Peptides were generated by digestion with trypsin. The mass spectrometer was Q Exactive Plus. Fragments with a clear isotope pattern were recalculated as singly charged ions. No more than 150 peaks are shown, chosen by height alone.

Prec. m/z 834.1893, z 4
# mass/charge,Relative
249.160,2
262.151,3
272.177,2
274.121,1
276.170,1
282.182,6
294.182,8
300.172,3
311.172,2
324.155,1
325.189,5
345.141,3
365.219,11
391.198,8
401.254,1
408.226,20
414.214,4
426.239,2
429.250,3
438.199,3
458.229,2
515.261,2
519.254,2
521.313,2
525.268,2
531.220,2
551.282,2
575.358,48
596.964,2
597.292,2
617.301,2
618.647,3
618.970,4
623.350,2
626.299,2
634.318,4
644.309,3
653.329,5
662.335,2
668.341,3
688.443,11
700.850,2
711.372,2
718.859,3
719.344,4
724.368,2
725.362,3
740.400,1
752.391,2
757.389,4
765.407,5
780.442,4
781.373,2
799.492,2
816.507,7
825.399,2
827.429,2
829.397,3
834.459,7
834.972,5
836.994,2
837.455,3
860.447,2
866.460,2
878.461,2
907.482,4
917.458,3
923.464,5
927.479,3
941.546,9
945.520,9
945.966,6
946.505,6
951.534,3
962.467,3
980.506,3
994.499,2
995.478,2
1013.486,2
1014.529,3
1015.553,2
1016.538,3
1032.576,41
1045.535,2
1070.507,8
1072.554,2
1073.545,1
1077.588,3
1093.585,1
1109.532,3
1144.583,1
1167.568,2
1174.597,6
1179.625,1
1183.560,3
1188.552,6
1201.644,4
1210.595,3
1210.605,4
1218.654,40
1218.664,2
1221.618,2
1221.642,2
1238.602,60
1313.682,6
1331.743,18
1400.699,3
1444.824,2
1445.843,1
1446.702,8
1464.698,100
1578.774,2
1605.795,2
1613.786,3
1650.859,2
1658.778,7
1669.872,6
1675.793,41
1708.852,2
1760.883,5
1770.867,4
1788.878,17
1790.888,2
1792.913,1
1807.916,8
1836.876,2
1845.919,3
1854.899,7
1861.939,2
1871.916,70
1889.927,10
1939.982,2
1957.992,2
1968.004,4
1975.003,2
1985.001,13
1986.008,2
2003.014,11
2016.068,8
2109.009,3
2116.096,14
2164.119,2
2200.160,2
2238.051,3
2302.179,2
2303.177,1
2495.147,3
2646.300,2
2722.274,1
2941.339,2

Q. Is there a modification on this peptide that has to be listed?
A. Yes. To report: oxidation on M8.

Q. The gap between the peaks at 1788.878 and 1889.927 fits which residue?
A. Subtraction gives 101.049, which matches the residue mass of threonine (T) (101.048).

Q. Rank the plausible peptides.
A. YLHTLHTM(ox)GPAPEPNLTILWSEQLPIAFK (0.99)

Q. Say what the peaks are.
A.
- y2, 294.182
- y3, 365.219
- y5, 575.358
- y6, 688.443
- y7, 816.507
- y9, 1032.576
- y10, 1218.654
- y11, 1331.743
- y12, 1444.824
- b3, 414.214
- b4, 515.261
- b6, 765.407
- b7, 866.460
- b8, 1013.486
- b9, 1070.507
- b10, 1167.568
- b11, 1238.602
- b13, 1464.698
- b14^2, 781.373
- b15, 1675.793
- b16, 1788.878
- b16^3, 596.964
- b17, 1889.927
- b18, 2003.014
- b19, 2116.096
- b20, 2302.179
- b23, 2646.300
- y2-H2O, 276.170
- y9-NH3, 1015.553
- b8-H2O, 995.478
- b11-CH4SO, 1174.597
- b13-CH4SO, 1400.699
- b15-NH3, 1658.778
- b15-H2O^2, 829.397
- b16-H2O, 1770.867
- b17-H2O, 1871.916
- b18-H2O, 1985.001
- a2, 249.160
- a11, 1210.605
- a16, 1760.883
- a17, 1861.939
- int(LW-CO), 272.177
- int(WS), 274.121
- int(PIA), 282.182
- int(LW), 300.172
- int(PEP), 324.155
- int(PNL), 325.189
- int(SEQ), 345.141
- int(PNLT), 426.239
- int(PIAF), 429.250
- int(PEPN), 438.199
- int(SEQL), 458.229
- int(WSEQ), 531.220
- int(PEPNL), 551.282
- b18-H2O M+1, 1986.008
- b20 M+1, 2303.177

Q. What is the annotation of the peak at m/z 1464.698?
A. The m/z 1464.698 peak is b13, meaning the first 13 residues (YLHTLHTMGPAPE), charge 1+.

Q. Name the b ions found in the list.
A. b3, b4, b6, b7, b8, b9, b10, b11, b13, b14, b15, b16, b17, b18, b19, b20 and b23.

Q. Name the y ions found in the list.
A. y2, y3, y5, y6, y7, y9, y10, y11 and y12.

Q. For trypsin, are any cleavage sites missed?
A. It has none.